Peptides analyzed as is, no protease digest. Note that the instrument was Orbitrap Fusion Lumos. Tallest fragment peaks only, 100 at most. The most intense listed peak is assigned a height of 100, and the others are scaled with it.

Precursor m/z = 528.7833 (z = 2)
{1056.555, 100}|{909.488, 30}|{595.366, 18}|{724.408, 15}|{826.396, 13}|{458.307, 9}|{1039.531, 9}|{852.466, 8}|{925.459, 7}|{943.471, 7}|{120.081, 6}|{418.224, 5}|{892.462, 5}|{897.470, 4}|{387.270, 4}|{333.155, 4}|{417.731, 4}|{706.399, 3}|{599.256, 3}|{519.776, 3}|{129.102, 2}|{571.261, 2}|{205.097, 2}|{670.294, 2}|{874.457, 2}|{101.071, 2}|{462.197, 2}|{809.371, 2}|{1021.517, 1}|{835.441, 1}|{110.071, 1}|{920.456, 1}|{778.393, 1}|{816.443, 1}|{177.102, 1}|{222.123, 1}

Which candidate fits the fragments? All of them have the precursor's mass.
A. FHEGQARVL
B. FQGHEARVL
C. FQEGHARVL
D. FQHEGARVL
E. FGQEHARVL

E

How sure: 99%
Ion assignments:
101.07	immonium Q
110.07	immonium H
120.08	immonium F
177.10	a2
205.10	b2
333.16	b3
387.27	y3
417.73	y7-H2O++
418.22	y7-NH3++
458.31	y4
462.20	b4
519.78	parent-H2O++
571.26	a5
595.37	y5
599.26	b5
670.29	b6
706.40	y6-H2O
724.41	y6
809.37	b7-NH3
826.40	b7
835.44	y7-NH3
852.47	y7
892.46	y8-NH3
897.47	a8
909.49	y8
925.46	b8
1056.56	parent